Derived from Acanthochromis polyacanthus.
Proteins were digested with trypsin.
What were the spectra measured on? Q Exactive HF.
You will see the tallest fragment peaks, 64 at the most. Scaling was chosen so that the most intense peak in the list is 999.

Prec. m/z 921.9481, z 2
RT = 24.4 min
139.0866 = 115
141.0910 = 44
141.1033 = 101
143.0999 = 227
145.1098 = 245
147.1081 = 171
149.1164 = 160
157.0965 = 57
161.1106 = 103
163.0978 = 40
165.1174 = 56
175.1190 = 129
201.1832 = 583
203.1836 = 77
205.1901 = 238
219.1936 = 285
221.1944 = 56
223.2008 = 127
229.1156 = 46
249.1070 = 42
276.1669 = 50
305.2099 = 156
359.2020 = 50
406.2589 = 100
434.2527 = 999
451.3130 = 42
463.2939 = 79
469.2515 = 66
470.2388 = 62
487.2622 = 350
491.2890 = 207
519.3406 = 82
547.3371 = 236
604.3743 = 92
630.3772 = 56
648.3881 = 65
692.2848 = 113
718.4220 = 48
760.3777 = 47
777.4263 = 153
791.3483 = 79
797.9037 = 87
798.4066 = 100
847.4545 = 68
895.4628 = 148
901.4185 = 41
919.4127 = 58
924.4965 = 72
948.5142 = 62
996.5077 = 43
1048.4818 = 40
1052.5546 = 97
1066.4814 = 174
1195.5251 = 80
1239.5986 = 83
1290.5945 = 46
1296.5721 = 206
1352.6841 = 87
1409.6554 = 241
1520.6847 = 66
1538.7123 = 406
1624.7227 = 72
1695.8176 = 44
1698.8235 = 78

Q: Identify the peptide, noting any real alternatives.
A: (+304.21)-EITEFQVGRDDTE
Probability correct: 90%

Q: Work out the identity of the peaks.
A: 249.1070: y2, 305.2099: intact tag, 406.2589: a1, 434.2527: b1, 519.3406: a2, 547.3371: b2, 630.3772: b3-H2O, 648.3881: b3, 692.2848: y6, 777.4263: b4, 791.3483: y7, 797.9037: b11^2, 798.4066: b11^2+i, 919.4127: y8, 924.4965: b5, 1048.4818: y9-H2O, 1052.5546: b6, 1066.4814: y9, 1195.5251: y10, 1296.5721: y11, 1409.6554: y12

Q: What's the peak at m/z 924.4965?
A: The peak at m/z 924.4965 is b5: the first 5 residues (EITEF), charge 1+.

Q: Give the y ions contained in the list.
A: y2, y6, y7, y8, y9, y10, y11 and y12.